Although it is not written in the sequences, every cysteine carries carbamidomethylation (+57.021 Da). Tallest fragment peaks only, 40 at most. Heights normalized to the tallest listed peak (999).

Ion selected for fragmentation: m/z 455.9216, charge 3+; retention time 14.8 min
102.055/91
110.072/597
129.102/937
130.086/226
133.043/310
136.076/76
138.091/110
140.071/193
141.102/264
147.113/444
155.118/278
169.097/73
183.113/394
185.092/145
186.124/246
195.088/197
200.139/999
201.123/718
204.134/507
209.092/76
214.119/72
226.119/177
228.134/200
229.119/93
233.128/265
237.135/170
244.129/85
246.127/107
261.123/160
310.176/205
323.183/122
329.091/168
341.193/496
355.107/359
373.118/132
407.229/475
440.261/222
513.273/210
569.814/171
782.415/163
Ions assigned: 110.07 imm H | 129.10 y1-H2O | 130.09 y1-NH3 | 147.11 y1 | 186.12 y2-H2O | 200.14 a2 | 204.13 y2 | 228.13 b2 | 323.18 y3-H2O | 341.19 y3 | 440.26 y4 | 513.27 y9++ | 569.81 y10++ | 782.42 y7
Matches:
* NLLN(+0.98)KDNIVHGK	fairly high, 95%
Mods: deamidation on N4; Molecular formula: C59H100N18O19; Theoretical neutral mass: 1364.7412 Da; Precursor mass error: +1.3 ppm; Matched intensity: 51%; Backbone bonds with an ion: 7 of 11; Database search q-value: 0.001; Residues whose order the peaks leave open: N1-L2, N4-K5, D6-I8

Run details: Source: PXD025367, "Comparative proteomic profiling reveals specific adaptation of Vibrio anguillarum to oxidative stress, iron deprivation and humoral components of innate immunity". Experimental condition: organism: Vibrio anguillarum. The sample was digested using trypsin. The measurements used Q Exactive as the mass spectrometer and HCD for fragmentation.